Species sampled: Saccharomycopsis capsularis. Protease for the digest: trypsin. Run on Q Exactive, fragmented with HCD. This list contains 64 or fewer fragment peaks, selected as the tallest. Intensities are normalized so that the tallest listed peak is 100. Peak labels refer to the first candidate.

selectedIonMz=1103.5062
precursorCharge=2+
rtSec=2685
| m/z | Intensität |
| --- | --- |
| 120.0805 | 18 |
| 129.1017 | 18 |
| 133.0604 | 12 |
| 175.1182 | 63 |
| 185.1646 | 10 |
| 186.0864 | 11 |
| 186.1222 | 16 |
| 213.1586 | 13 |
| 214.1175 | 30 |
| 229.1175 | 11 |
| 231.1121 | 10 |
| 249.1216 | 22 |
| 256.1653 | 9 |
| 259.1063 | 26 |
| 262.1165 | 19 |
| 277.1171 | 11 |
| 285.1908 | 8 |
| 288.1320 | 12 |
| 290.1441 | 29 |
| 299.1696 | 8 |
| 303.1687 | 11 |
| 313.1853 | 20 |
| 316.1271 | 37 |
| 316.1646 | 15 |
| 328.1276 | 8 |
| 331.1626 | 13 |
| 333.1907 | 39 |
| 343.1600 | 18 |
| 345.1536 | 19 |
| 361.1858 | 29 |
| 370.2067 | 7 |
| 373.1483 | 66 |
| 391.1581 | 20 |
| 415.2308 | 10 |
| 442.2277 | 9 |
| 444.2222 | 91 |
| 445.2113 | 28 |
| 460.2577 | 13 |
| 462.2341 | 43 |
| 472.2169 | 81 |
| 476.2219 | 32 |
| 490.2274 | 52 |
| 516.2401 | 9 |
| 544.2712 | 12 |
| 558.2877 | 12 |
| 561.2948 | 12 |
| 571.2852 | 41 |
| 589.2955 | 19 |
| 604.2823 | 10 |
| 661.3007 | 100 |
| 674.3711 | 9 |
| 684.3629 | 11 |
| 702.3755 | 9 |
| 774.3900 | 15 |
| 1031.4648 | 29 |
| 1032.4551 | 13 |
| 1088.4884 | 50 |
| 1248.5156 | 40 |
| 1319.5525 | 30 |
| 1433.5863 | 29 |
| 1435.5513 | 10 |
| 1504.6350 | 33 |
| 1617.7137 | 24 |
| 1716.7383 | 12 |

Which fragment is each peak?
120.0805 -> Imm-F | 175.1182 -> y1 | 185.1646 -> internal VL-28 | 186.0864 -> internal AN | 213.1586 -> internal VL | 214.1175 -> internal GGV | 249.1216 -> a2 | 256.1653 -> internal GVV | 259.1063 -> b2-18 | 262.1165 -> internal FGG | 277.1171 -> b2 | 290.1441 -> y2 | 299.1696 -> internal LAN | 313.1853 -> internal GGVV | 316.1271 -> b3-18 | 361.1858 -> internal FGGV | 370.2067 -> internal LANA | 373.1483 -> b4-18 | 391.1581 -> b4 | 462.2341 -> a5 | 472.2169 -> b5-18 | 476.2219 -> y3 | 490.2274 -> b5 | 571.2852 -> b6-18 | 589.2955 -> b6 | 604.2823 -> y4 | 661.3007 -> y5 | 684.3629 -> b7-18 | 702.3755 -> b7 | 774.3900 -> y6 | 1031.4648 -> y8 | 1088.4884 -> y9 | 1248.5156 -> y10 | 1319.5525 -> y11 | 1433.5863 -> y12 | 1504.6350 -> y13 | 1617.7137 -> y14

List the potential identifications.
{"EFGGVVLANAC[Carbamidomethyl]GPC[Carbamidomethyl]IGQWDR": "very high, 99%"}